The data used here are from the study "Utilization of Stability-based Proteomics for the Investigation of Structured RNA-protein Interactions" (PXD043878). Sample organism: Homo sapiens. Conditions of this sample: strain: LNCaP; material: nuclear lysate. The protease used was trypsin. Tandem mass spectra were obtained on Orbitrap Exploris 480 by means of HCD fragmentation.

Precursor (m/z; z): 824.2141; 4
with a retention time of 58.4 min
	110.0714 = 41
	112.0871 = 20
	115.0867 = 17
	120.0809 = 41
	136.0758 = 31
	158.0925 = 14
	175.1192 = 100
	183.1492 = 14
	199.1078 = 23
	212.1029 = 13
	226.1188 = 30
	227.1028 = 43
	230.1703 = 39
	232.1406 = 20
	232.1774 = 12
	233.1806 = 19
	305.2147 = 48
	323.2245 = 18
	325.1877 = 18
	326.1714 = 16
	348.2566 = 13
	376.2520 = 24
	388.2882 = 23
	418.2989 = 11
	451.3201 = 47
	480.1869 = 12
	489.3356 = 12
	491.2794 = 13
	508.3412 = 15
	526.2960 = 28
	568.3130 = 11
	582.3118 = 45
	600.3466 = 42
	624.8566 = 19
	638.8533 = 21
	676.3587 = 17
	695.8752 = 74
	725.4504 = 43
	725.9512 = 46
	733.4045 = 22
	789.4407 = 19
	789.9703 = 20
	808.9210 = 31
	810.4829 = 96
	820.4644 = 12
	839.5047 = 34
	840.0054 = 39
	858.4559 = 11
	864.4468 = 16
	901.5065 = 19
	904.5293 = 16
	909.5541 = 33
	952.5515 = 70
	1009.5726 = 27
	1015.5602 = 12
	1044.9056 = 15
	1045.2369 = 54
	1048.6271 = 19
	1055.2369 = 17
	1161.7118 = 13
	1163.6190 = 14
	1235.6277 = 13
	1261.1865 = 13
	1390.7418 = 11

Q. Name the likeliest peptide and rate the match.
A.
* [TMTpro]-AIRESGMNLNPEVEGTLIRVPIPQVTR - very high, 99%

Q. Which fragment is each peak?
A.
y1: 175.1192
y5: 600.3466
y7: 810.4829
y8: 909.5541
y13++: 725.4504
y14++: 789.9703
y15++: 839.5047
y17++: 952.5515
y18++: 1009.5726
b1: 376.2520
b2: 489.3356
b3++: 323.2245
b8: 1163.6190
b8++: 582.3118
b9++: 638.8533
b10: 1390.7418
b10++: 695.8752
b12++: 808.9210
b13++: 858.4559
y1-NH3: 158.0925
y9-NH3: 1048.6271
y10-NH3: 1161.7118
b6-NH3: 901.5065
a1: 348.2566
internal PE-CO: 199.1078
internal NP: 212.1029
internal PQ: 226.1188
internal PE: 227.1028
internal LNP: 325.1877
internal PEV: 326.1714
Imm-R-NH3: 112.0871
tag ion: 305.2147
y13++ 13C: 725.9512
y15++ 13C: 840.0054

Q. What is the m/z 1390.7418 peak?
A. Identity of m/z 1390.7418: b10 - the first 10 residues (AIRESGMNLN), charge 1+.

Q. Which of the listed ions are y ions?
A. y1, y5, y7, y8, y13, y14, y15, y17 and y18.

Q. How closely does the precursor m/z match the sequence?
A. Computed m/z 824.2135, giving +0.7 ppm error.

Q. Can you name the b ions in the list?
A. b1, b2, b3, b8, b9, b10, b12 and b13.